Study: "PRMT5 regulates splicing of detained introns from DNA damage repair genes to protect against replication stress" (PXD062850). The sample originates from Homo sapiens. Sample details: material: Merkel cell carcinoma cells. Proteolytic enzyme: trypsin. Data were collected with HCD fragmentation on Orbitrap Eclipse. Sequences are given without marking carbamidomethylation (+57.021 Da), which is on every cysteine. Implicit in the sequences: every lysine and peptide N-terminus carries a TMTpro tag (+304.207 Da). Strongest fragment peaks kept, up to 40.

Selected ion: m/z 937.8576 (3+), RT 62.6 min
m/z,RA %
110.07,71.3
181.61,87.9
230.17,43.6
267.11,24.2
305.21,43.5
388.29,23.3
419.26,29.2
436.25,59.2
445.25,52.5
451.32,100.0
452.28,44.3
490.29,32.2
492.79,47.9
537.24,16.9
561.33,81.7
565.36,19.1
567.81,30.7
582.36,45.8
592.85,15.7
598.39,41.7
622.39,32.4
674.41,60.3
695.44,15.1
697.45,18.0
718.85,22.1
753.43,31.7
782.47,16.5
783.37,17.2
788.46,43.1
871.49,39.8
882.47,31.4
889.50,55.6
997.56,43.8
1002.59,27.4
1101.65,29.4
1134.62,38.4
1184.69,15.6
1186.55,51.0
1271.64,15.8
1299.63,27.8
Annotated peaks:
y1 +K 451.32
y2 +F 598.39
y3 +V 697.45
y6 +GDQ 997.56
y7 +H 1134.62
y7++ 567.81
b1 +N 419.26
b2 +A 490.29
b3 +A 561.33
b4 +L 674.41
b5 +N 788.46
b6 +T 889.50
b7 +I 1002.59
b8 +V 1101.65
b6-H2O 871.49
b9-H2O 1184.69
imm H 110.07
intact tag 305.21
Leading candidate: NAALNTIVTVYNVHGDQVFK (secure)
PTMs: only the fixed ones; Elemental formula: C115[13C]14H205N29[15N]4O36; Theoretical neutral mass: 2810.5576 Da; Explained intensity: 52%; Bond coverage: 13 of 19; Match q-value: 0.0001; Source protein: Cytoskeleton-associated protein 5 (CKAP5, Q14008); Position in protein: 1384-1403